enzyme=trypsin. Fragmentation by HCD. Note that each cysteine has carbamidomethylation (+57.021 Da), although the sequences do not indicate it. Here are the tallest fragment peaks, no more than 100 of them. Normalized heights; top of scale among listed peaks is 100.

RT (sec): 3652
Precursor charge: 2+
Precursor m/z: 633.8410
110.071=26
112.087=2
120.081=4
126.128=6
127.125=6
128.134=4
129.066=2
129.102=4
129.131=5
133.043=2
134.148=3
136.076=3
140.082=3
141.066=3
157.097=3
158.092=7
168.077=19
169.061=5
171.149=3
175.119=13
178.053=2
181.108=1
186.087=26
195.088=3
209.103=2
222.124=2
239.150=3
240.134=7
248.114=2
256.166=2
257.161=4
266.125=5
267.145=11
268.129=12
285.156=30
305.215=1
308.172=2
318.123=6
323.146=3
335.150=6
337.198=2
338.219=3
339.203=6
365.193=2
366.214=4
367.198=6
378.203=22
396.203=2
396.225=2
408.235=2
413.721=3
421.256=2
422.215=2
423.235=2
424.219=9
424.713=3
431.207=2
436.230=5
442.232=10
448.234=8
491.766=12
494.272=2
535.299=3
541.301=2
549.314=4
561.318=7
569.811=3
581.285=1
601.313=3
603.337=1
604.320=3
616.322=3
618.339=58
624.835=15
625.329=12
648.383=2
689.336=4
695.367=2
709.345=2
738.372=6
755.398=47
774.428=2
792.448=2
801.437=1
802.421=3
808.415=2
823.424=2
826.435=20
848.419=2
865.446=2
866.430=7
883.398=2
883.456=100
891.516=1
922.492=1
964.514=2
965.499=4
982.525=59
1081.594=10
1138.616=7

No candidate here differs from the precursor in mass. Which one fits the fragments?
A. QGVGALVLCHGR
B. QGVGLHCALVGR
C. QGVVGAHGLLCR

The answer is QGVVGAHGLLCR, option C. The number of matched b and y ions is 9 for A, 9 for B and 19 for C.

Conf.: confident
Peak identities: y8 = 883.456, y9 = 982.525, y5 = 618.339, y6 = 755.398, b3 = 285.156, H immonium = 110.071, b2 = 186.087, y6 2+ = 378.203, y7 = 826.435, b2-H2O = 168.077, parent-H2O 2+ = 624.835, y1 = 175.119, b3-NH3 = 268.129, parent-NH3 2+ = 625.329, y9 2+ = 491.766, b3-H2O = 267.145, y8 2+ = 442.232, y10 = 1081.594, b5-NH3 = 424.219, y3 = 448.234, y11 = 1138.616, y4 = 561.318, a2 = 158.092, y8-NH3 = 866.430, y2-NH3 = 318.123, y2 = 335.150, y6-NH3 = 738.372, b4-NH3 = 367.198, b2-NH3 = 169.061, int(GAH) = 266.125, y9-NH3 = 965.499, a3 = 257.161, int(GV-CO) = 129.102, b4-H2O = 366.214, b8-NH3 = 689.336, y11 2+ = 569.811, int(GAHG) = 323.146, y7 2+ = 413.721, int(HG) = 195.088, b9-NH3 = 802.421, int(GV) = 157.097, y5-NH3 = 601.313, y3-NH3 = 431.207, b5-H2O = 423.235, int(HGL) = 308.172, C(cam) immonium = 133.043, int(HGLL) = 421.256, b6-H2O = 494.272, int(AH) = 209.103, int(VGAH) = 365.193, y10 2+ = 541.301, R-NH3 immonium = 112.087, int(GVV) = 256.166, int(GA) = 129.066, int(AH-CO) = 181.108, b9-H2O = 801.437